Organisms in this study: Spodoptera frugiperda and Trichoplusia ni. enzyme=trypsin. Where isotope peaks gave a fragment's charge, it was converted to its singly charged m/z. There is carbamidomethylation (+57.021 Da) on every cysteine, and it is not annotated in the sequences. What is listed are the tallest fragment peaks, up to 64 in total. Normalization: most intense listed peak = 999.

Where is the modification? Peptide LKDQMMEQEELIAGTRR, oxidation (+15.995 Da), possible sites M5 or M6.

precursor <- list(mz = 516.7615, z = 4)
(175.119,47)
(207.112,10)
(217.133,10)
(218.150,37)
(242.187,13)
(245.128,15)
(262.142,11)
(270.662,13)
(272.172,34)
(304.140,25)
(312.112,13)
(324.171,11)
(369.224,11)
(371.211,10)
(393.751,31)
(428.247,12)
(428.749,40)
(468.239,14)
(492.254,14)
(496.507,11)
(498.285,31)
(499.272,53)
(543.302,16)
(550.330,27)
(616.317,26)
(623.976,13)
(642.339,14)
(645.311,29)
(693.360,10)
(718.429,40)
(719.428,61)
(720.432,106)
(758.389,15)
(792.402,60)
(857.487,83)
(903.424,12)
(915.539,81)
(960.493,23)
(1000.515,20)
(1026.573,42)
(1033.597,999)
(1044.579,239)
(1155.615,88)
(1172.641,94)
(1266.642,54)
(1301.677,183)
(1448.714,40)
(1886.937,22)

M6 bears the modification, and the peptide is LKDQMM[+15.9949]EQEELIAGTRR. On the basis of b5 at 616.317 and y12 at 1448.714, the site that fits is M6, not M5.

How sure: 90%
Other possibilities: LKDQM[+15.9949]MEQEELIAGTRR (5%)
Assignments, assuming the first:
175.119: y1
242.187: b2
393.751: y7(2+)
543.302: y5-NH3
616.317: b5
642.339: y11-H2O(2+)
915.539: y8
1026.573: y9-H2O
1044.579: y9
1155.615: y10-NH3
1172.641: y10
1301.677: y11
1448.714: y12
1886.937: y16-CH4SO